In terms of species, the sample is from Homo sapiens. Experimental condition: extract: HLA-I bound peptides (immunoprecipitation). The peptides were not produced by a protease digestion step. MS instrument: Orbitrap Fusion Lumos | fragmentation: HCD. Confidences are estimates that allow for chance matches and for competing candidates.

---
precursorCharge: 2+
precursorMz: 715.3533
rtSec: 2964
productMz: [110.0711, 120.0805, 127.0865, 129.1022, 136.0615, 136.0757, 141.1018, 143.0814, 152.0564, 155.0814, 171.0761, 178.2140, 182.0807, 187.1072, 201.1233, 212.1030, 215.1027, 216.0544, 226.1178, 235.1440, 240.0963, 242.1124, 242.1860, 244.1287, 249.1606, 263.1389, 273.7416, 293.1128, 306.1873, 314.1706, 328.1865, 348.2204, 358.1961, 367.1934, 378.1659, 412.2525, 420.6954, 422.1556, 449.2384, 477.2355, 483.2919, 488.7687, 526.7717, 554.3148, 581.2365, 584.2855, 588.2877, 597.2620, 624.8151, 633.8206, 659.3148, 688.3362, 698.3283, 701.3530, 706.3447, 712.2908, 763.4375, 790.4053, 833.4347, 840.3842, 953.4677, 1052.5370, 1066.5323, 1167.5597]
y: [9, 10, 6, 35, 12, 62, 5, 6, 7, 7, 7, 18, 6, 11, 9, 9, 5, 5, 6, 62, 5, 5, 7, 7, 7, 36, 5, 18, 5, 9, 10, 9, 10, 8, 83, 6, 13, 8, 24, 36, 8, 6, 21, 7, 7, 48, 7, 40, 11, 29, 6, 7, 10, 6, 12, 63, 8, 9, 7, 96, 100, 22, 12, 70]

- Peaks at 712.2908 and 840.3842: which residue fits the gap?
  That is a gap of 128.0934, so it matches lysine (K) (residue mass 128.0950).

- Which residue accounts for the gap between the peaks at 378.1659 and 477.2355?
  A difference of 99.0696 is observed; it matches valine (V), residue mass 99.0684.

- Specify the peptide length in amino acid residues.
  Residues: 12.

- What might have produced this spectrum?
  YVDVLKDSGRDY
Conf.: 99%

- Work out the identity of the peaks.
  {"imm(Y)": 136.0757, "y1": 182.0807, "VD-CO internal": 187.1072, "VD internal": 215.1027, "a2": 235.1440, "LK internal": 242.1860, "KD internal": 244.1287, "b2": 263.1389, "VDV internal": 314.1706, "DVL internal": 328.1865, "b3": 378.1659, "y7++": 420.6954, "a4": 449.2384, "b4": 477.2355, "y9++": 526.7717, "y10++": 584.2855, "y5": 597.2620, "b11++": 624.8151, "y11++": 633.8206, "prec-H2O++": 706.3447, "y6": 712.2908, "b7": 833.4347, "y7": 840.3842, "y8": 953.4677, "y9": 1052.5370, "y10": 1167.5597}